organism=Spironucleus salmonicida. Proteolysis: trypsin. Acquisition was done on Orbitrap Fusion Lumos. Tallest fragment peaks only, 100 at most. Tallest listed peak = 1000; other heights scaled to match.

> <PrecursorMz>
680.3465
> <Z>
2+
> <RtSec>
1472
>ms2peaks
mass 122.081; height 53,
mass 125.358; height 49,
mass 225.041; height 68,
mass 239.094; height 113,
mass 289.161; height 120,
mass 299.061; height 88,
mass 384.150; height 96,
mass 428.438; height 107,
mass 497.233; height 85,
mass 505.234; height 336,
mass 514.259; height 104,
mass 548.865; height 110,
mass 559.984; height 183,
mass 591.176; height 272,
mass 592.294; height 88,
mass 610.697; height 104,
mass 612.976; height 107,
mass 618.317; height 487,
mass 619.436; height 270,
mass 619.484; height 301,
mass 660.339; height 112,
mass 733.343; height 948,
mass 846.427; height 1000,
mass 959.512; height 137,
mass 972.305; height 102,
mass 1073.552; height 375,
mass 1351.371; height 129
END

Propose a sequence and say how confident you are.
ASQNLLDISENR (very high, 99%)

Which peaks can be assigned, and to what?
  846.427 y7
  733.343 y6
  618.317 y5
  1073.552 y9
  505.234 y4
  959.512 y8
  289.161 y2
  514.259 b5
  384.150 b4-NH3
  497.233 b5-NH3